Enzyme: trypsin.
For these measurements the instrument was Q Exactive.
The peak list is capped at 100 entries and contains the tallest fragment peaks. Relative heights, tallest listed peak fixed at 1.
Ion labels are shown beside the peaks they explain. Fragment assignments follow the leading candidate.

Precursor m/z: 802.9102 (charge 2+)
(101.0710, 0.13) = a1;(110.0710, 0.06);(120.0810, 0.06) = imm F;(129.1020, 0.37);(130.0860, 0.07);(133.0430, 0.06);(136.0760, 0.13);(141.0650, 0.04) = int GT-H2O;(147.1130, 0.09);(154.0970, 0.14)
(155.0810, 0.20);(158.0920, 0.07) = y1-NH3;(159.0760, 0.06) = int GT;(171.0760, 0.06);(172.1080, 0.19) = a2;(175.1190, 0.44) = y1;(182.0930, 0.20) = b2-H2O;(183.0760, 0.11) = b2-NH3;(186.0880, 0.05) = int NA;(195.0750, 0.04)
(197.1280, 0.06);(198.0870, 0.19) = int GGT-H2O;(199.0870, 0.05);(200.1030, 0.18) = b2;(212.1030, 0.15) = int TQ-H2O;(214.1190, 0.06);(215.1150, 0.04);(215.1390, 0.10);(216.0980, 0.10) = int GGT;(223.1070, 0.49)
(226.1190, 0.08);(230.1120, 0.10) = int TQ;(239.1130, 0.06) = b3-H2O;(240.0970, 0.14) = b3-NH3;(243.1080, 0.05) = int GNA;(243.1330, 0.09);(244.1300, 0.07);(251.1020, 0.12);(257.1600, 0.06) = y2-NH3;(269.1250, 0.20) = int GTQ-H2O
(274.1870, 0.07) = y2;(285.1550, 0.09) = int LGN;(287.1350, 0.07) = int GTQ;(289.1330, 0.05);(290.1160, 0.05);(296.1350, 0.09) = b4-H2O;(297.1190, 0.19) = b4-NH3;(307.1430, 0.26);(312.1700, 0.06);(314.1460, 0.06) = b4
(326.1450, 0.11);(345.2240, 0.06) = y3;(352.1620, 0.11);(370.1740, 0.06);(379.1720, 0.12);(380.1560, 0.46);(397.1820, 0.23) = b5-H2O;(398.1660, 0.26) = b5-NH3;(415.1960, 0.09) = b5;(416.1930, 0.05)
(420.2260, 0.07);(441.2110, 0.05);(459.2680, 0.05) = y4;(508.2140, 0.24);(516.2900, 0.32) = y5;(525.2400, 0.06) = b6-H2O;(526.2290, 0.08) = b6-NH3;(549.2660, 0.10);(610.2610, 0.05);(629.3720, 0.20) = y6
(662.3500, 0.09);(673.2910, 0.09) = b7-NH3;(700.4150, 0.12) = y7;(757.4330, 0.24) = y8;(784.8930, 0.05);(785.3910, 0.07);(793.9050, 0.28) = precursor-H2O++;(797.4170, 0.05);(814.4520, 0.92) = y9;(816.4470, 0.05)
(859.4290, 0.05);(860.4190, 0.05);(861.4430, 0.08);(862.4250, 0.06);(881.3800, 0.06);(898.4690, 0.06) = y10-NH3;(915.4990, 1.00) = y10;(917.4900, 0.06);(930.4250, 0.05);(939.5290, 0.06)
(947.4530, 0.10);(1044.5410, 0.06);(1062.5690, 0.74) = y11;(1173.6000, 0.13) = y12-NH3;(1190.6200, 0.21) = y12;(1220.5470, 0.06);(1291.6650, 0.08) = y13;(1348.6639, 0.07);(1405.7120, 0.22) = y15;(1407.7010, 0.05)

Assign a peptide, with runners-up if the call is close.
QAGGTQFTGGALGNAVR
Match probability: 99%